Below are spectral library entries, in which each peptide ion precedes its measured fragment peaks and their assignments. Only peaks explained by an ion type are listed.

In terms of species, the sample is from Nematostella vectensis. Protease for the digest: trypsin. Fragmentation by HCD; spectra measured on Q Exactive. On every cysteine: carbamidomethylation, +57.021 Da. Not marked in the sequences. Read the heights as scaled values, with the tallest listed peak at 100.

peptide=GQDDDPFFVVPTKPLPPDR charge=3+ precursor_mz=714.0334
[158.093,7] "a2"
[169.061,54] "b2-NH3"
[175.120,18] "y1"
[186.088,72] "b2"
[217.134,14] "int. PF-CO"
[230.151,5] "int. TK"
[245.130,21] "int. PF"
[247.146,6] "int. FV"
[284.089,16] "b3-NH3"
[301.116,13] "b3"
[327.203,23] "int. PTK"
[346.091,5] "int. DDD"
[360.157,5] "int. DPF"
[392.198,24] "int. PFF"
[399.116,8] "b4-NH3"
[426.273,5] "int. VPTK"
[443.141,6] "int. DDDP"
[484.254,26] "y4"
[491.268,26] "int. PFFV"
[510.798,19] "y9^2+"
[514.145,8] "b5-NH3"
[531.173,8] "b5"
[560.334,12] "y10^2+"
[590.334,12] "int. PFFVV"
[683.401,15] "y12^2+"
[694.390,49] "y6"
[756.938,6] "y13^2+"
[757.439,7] "y13^2+ 13C"
[805.462,51] "y14^2+"
[862.974,9] "y15^2+"
[923.536,5] "y8"
[978.002,28] "y17^2+"
[1020.588,100] "y9"
[1119.656,27] "y10"
[1218.727,17] "y11"
[1365.784,8] "y12"
Conf.: 99%